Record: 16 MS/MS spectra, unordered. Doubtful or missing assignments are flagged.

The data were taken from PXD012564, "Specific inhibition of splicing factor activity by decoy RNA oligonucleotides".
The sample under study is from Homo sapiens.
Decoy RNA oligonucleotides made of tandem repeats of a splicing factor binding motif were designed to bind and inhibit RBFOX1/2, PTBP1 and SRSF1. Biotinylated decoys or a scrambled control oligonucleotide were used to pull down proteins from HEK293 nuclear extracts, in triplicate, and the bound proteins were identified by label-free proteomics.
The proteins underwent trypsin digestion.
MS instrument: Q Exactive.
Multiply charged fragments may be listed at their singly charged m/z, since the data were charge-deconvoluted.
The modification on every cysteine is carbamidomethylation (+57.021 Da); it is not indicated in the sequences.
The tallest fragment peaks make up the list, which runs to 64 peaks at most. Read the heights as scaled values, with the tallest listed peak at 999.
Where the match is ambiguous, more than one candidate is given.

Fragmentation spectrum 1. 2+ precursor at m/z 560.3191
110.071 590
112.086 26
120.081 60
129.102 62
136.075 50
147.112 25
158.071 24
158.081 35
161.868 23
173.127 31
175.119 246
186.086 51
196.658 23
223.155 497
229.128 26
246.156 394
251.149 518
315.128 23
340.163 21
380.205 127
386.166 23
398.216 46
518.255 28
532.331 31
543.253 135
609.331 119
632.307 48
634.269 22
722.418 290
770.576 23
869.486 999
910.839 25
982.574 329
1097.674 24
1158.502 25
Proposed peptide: HLFLTYLGR
Confidence in the match: confident
Formula: C54H82N14O12 | Error: -0.0 ppm | Protein: Transcription termination factor 3, mitochondrial (MTERF3, Q96E29) | Position in protein: 366-374 | Residues whose order the peaks leave open: T5-G8
Peak annotations:
110.071 → H immonium
112.086 → R-NH3 immonium
120.081 → F immonium
136.075 → Y immonium
175.119 → y1+
223.155 → a2+
251.149 → b2+
380.205 → b3-H2O+
398.216 → b3+
609.331 → y5+
722.418 → y6+
869.486 → y7+
982.574 → y8+

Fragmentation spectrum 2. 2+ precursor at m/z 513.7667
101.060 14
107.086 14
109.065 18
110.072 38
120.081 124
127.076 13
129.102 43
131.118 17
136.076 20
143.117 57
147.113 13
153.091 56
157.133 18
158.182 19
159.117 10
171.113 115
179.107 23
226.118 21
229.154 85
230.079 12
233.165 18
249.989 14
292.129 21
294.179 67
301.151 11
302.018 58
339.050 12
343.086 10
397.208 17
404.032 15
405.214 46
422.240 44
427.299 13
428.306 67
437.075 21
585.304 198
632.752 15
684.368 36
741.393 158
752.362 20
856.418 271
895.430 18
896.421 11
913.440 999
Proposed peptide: AVDGGFGYLK
Confidence in the match: fairly confident
Formula: C48H71N11O14 | Error: +0.6 ppm | Protein: Magnesium transporter NIPA4 (NIPAL4, Q0D2K0) | Position in protein: 92-101 | Residues whose order the peaks leave open: A1-V2, G5-L9
Peak annotations:
120.081 → F immonium
129.102 → y1-H2O+
136.076 → Y immonium
143.117 → a2+
147.113 → y1+
171.113 → b2+
230.079 → DGG internal
684.368 → y6+
741.393 → y7+
856.418 → y8+

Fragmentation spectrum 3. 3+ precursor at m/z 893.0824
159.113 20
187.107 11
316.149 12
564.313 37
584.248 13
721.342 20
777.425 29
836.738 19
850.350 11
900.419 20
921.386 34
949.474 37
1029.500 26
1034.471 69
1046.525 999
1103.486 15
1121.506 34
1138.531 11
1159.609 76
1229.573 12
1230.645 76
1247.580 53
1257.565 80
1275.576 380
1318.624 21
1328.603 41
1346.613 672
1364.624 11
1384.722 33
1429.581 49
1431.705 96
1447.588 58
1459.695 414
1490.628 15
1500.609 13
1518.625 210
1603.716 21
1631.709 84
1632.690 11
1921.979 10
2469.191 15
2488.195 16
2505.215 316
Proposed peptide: LMYEHNLQRTACNMTYGSFGGVK
Confidence in the match: tentative
Peak annotations:
1029.500 → b8+
1257.565 → b22-NH3++
1631.709 → b13+

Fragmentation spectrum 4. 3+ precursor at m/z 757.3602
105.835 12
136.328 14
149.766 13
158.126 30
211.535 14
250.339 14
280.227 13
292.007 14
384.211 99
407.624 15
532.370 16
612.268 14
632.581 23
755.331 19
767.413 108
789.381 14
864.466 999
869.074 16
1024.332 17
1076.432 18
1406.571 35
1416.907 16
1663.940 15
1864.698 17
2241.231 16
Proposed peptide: GGGGPGGGGPGGGSAGGPSQPPGGGGPGIR
Confidence in the match: tentative
Peak annotations:
384.211 → y9++
767.413 → y9+
864.466 → y10+
1076.432 → b17-H2O+

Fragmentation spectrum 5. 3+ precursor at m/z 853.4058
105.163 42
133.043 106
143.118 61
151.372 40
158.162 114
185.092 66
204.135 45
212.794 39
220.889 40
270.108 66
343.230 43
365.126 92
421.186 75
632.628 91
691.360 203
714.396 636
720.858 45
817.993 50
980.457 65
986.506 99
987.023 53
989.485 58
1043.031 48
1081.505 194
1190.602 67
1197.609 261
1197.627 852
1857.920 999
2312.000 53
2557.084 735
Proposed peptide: AVSEDVSNGSSGSPSPGDTLPWNLGK
Confidence in the match: tentative
Peak annotations:
143.118 → a2+
204.135 → y2+
270.108 → PGD internal
691.360 → y13++
714.396 → y6+
1197.627 → y11+

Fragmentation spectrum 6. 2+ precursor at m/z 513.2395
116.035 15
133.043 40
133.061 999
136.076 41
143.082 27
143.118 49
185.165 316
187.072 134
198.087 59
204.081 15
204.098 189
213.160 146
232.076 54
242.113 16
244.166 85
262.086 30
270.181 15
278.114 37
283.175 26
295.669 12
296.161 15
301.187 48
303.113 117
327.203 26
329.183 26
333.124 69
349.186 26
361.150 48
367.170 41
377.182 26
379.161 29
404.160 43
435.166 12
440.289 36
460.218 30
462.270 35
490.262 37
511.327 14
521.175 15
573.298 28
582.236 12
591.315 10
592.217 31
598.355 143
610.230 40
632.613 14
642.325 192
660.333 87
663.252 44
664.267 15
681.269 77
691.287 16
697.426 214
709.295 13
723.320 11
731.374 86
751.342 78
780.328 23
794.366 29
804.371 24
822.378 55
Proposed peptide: LVCSDFER
Confidence in the match: leaning
Peak annotations:
133.043 → C(cam) immonium
185.165 → a2+
213.160 → b2+
460.218 → b4+

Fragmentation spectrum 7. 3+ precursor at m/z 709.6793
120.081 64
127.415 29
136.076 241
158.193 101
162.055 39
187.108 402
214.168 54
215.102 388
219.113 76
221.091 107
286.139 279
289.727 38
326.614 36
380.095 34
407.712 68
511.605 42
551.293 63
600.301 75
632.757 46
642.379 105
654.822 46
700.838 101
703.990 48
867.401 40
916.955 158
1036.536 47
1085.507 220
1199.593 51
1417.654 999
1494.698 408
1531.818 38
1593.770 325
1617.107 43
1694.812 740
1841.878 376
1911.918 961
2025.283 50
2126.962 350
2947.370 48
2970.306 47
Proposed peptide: DVAFTVGEGEDHDIPIGIDK
Confidence in the match: fairly confident
Formula: C93H143N23O34 | Error: -0.3 ppm | Protein: Peptidyl-prolyl cis-trans isomerase FKBP5 (FKBP5, Q13451) | Position in protein: 185-204 | Residues whose order the peaks leave open: D1-V2, G7-E8, G9-I14, P15-K20
Peak annotations:
120.081 → F immonium
187.108 → a2+
215.102 → b2+
219.113 → AF internal
286.139 → b3+
642.379 → y6+
654.822 → y12++
1494.698 → y14+
1593.770 → y15+
1694.812 → y16+
1841.878 → y17+

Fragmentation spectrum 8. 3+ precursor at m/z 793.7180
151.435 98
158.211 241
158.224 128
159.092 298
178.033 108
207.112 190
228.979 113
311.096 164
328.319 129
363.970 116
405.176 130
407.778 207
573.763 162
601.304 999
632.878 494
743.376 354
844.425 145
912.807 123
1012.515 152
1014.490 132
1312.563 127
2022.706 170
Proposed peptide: AYTSPLIDMFNNPATAAPNSQR
Confidence in the match: tentative
Peak annotations:
207.112 → a2+
405.176 → b4-H2O+
601.304 → y5+
743.376 → y7+
844.425 → y8+
1012.515 → y10+

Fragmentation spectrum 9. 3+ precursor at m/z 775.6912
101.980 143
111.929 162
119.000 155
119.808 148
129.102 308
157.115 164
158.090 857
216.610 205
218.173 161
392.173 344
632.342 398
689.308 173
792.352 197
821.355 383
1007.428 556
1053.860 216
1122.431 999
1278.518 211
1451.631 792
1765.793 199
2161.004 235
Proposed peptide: NKCEFLVGVGVDGEDNTVGCR
Confidence in the match: fairly confident
Formula: C95H153N29O35S2 | Error: -0.3 ppm | Protein: tRNA (uracil-5-)-methyltransferase homolog A (TRMT2A, Q8IZ69) | Position in protein: 241-261 | Residues whose order the peaks leave open: N1-G8, G10-V11, G13-E14, D15-V18, G19-R21
Peak annotations:
158.090 → y1-NH3+
392.173 → y3+
689.308 → y13++
821.355 → y7+
1007.428 → y9+
1122.431 → y10+
1278.518 → y12+

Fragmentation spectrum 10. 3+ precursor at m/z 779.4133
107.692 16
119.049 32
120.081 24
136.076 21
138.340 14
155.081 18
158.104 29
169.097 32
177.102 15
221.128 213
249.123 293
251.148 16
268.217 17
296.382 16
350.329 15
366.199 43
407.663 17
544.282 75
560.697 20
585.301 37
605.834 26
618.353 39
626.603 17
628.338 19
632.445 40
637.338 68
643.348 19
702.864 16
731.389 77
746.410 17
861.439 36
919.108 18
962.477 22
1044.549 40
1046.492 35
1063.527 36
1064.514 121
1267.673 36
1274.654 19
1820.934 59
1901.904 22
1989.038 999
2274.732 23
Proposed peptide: TFVPAMTAIHGPPITAPVVCTR
Confidence in the match: fairly confident
Formula: C105H170N28O28S2 | Error: -0.0 ppm | Protein: Mediator of RNA polymerase II transcription subunit 15 (MED15, Q96RN5) | Position in protein: 641-662 | Residues whose order the peaks leave open: T1-F2, P4-A5, M6-I9, P12-A16, P17-R22
Peak annotations:
120.081 → F immonium
155.081 → GP internal
169.097 → PA internal
221.128 → a2+
249.123 → b2+
251.148 → IH internal
366.199 → y6++
605.834 → y11++
702.864 → y13++
731.389 → y6+
1044.549 → y20++
1267.673 → y12+
1820.934 → y17+
1989.038 → y19+

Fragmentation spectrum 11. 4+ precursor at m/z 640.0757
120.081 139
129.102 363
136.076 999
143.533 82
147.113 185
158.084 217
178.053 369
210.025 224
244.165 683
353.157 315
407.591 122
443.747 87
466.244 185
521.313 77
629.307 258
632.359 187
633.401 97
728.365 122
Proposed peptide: TNHIYVSSDDIKETGYTYILPK
Confidence in the match: fairly confident
Formula: C116H177N27O38 | Error: -0.4 ppm | Protein: Pre-mRNA-processing-splicing factor 8 (PRPF8, Q6P2Q9) | Position in protein: 2087-2108 | Residues whose order the peaks leave open: T1-H3, S7-T17, Y18-L20
Peak annotations:
129.102 → y1-H2O+
136.076 → Y immonium
147.113 → y1+
244.165 → y2+
353.157 → b3+
466.244 → b4+
629.307 → b5+
633.401 → y5+
728.365 → b6+

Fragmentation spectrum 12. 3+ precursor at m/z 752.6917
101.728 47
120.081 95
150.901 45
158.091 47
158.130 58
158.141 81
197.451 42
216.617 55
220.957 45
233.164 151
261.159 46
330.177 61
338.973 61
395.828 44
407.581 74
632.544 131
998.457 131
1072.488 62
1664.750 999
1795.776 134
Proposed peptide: IFSLMPEKNEHSYCTMIR
Confidence in the match: tentative
Peak annotations:
120.081 → F immonium
158.091 → y1-NH3+
233.164 → a2+
261.159 → b2+
330.177 → b3-H2O+
998.457 → y16++
1664.750 → y13+
1795.776 → y14+

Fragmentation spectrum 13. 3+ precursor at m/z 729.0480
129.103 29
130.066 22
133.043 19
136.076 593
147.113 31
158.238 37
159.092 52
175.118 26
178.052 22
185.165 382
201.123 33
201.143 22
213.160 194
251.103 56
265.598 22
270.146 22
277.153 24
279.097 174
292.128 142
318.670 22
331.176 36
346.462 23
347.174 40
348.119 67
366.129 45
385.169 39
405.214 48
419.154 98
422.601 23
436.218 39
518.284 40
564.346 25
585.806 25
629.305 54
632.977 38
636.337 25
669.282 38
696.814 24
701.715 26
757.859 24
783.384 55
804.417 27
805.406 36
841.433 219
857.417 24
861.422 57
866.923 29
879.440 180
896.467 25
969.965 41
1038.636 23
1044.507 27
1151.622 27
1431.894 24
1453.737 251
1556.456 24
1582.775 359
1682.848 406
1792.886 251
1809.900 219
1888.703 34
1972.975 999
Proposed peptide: VLYQVEGFVDKNNDLLYR
Confidence in the match: fairly confident
Formula: C100H153N25O30 | Error: +0.3 ppm | Protein: Unconventional myosin-Ib (MYO1B, O43795) | Position in protein: 519-536 | Residues whose order the peaks leave open: V1-L2, G7-D10, K11-D14, L15-Y17
Peak annotations:
136.076 → Y immonium
175.118 → y1+
185.165 → a2+
213.160 → b2+
277.153 → LY internal
292.128 → YQ internal
405.214 → LYQ internal
518.284 → y8++
564.346 → y4+
783.384 → y13-NH3++
841.433 → y14++
896.467 → y15-H2O++
1453.737 → y12+
1582.775 → y13+
1792.886 → y15-NH3+
1809.900 → y15+
1972.975 → y16+

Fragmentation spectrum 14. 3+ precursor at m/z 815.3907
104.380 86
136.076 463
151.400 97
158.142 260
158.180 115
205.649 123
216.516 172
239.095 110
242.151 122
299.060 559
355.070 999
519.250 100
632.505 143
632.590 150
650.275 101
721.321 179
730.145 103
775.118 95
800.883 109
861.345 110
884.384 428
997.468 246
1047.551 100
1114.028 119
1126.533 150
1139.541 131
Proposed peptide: QLSPTPGYPSQYQLYAMENTR
Confidence in the match: fairly confident
Formula: C108H162N28O35S | Error: +1.0 ppm | Protein: Nuclear receptor corepressor 1 (NCOR1, O75376) | Position in protein: 1590-1610 | Residues whose order the peaks leave open: Q1-L2, S3-Y8, P9-Q13, A16-M17, E18-R21
Peak annotations:
136.076 → Y immonium
242.151 → b2+
519.250 → y4+
721.321 → y6+
800.883 → y13++
884.384 → y7+
997.468 → y8+
1139.541 → b11-NH3+

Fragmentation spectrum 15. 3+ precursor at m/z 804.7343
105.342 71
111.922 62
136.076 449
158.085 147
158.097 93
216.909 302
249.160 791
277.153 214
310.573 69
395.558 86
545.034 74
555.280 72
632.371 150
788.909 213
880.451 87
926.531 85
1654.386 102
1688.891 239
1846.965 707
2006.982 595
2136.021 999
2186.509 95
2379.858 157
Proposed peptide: YLECSALQQDGVKEVFAEAVR
Confidence in the match: tentative
Peak annotations:
136.076 → Y immonium
249.160 → a2+
277.153 → b2+
1688.891 → y15+
1846.965 → y17+
2006.982 → y18+
2136.021 → y19+

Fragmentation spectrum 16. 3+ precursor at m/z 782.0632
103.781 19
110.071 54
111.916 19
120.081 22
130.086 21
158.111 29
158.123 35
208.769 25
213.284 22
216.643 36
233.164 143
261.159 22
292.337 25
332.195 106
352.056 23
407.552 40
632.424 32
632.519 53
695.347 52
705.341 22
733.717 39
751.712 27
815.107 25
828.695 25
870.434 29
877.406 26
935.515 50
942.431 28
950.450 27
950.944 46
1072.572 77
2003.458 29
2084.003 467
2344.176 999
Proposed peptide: FIALCHENSSLHGITFEQIK
Confidence in the match: fairly confident
Formula: C105H162N28O31S | Error: -0.2 ppm | Protein: Probable helicase with zinc finger domain (HELZ, P42694) | Position in protein: 1067-1086 | Residues whose order the peaks leave open: F1-I2, H6-L11, G13-K20
Peak annotations:
110.071 → H immonium
120.081 → F immonium
130.086 → y1-NH3+
233.164 → a2+
261.159 → b2+
332.195 → b3+
695.347 → y18+++
870.434 → y15++
935.515 → y8+
950.450 → y16++
950.944 → y16++ 13C
1072.572 → y9+
2084.003 → y18+
2344.176 → prec+